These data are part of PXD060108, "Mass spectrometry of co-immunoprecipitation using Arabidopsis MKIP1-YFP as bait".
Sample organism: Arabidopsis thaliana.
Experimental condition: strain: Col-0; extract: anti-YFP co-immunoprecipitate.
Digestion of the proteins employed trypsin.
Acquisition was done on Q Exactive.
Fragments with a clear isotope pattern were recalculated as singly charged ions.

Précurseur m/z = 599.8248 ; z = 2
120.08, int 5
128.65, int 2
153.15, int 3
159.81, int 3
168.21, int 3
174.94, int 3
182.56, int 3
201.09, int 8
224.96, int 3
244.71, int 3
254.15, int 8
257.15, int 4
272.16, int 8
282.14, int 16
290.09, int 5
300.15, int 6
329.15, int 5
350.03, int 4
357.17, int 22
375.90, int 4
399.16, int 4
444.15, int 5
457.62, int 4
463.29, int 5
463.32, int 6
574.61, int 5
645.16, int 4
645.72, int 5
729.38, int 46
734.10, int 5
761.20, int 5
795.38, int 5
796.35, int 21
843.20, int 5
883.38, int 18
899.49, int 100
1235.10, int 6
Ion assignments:
y9: 899.49
y7: 729.38
b4: 357.17
b3-H2O: 282.14
b2: 201.09
a3: 272.16
b3: 300.15
Candidate: (+42.01)-ASVGIEPSAAVR
Match confidence: 0.90
Mods: acetylation on the N-terminus
Calculated monoisotopic mass: 1197.6354 Da
Intensity explained: 56%
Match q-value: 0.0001
Neutral mass: 1197.635 Da
Stretches of unproven order: A1-S2, E6-R12